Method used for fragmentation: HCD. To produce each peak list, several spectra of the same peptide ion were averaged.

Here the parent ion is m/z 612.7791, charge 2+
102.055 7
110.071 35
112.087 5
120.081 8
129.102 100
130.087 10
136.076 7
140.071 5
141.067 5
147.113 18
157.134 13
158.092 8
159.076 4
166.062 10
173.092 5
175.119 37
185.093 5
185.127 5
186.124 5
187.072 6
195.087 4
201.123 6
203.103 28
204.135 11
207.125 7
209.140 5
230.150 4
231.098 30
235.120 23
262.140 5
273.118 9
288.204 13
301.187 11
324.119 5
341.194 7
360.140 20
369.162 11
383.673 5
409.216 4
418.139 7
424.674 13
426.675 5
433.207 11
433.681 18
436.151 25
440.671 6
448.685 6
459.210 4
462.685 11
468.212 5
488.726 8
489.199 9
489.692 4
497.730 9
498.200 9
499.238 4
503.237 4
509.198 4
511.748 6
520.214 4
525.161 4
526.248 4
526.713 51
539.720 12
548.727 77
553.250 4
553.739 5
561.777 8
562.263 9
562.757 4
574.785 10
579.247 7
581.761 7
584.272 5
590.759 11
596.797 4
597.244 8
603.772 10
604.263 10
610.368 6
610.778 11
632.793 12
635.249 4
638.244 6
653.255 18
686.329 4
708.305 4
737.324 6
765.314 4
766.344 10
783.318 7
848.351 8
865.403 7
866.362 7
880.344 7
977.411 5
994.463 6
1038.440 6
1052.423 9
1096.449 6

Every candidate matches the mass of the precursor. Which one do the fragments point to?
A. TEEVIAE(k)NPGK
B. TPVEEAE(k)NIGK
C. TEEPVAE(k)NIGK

Answer: A

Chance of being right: 0.99
Fragment ions:
147.11	y(1)
204.14	y(2)
301.19	y(3)
653.26	y(6)
766.34	y(7)
383.67	y(7)^2+
865.40	y(8)
433.21	y(8)^2+
994.46	y(9)
497.73	y(9)^2+
562.26	y(10)^2+
231.10	b(2)
360.14	b(3)
459.21	b(4)
129.10	y(1)-H2O
130.09	y(1)-NH3
186.12	y(2)-H2O
635.25	y(6)-H2O
977.41	y(9)-NH3
488.73	y(9)-H2O^2+
553.25	y(10)-H2O^2+
553.74	y(10)-NH3^2+
203.10	a(2)
603.77	parent-H2O^2+
604.26	parent-NH3^2+
102.06	immonium E
562.76	y(10)^2+ 13C